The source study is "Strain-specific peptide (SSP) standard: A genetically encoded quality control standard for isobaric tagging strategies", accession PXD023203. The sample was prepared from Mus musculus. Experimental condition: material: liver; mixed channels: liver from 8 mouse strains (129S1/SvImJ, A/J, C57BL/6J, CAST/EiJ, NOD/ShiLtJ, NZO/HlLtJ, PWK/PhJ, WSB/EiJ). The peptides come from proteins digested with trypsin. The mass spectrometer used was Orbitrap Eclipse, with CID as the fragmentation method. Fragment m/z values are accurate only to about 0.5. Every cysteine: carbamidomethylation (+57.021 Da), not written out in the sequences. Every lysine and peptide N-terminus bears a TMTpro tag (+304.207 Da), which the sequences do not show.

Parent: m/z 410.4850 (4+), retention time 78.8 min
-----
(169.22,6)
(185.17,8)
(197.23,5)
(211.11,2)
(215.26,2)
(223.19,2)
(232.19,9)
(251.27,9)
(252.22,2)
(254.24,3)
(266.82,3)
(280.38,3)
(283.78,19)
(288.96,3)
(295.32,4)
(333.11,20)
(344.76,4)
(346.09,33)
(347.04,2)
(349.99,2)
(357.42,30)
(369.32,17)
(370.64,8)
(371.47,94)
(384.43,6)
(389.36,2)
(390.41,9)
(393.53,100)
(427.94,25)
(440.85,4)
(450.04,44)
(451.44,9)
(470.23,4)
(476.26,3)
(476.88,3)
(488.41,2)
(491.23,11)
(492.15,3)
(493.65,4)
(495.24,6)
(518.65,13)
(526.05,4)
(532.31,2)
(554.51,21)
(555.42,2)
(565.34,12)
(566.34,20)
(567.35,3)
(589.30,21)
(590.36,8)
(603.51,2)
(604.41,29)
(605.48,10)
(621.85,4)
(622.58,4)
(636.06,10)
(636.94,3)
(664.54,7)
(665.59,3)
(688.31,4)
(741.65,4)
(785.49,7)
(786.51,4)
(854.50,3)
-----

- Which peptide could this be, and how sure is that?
  WLHLPVGYHGR
Probability correct: 99%

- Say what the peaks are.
  y(3)++ 185.17, y(2)+ 232.19, y(5)++ 295.32, y(6)++ 344.76, y(9)+++ 346.09, y(3)+ 369.32, b(3)++ 371.47, y(7)++ 393.53, b(4)++ 427.94, y(8)++ 450.04, b(1)+ 491.23, b(1)+ isotope 492.15, y(9)++ 518.65, y(4)+ 532.31, b(7)++ 554.51, y(5)+ 589.30, y(5)+ isotope 590.36, b(2)+ 604.41, b(2)+ isotope 605.48, b(8)++ 636.06, y(6)+ 688.31, y(7)+ 785.49, y(7)+ isotope 786.51, b(4)+ 854.50

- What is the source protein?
  Fumarylacetoacetase (Fah, P35505), residues 152 to 162.

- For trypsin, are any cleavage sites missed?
  No missed cleavages.

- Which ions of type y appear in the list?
  y2, y3, y4, y5, y6, y7, y8 and y9.

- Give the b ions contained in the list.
  b1, b2, b3, b4, b7 and b8.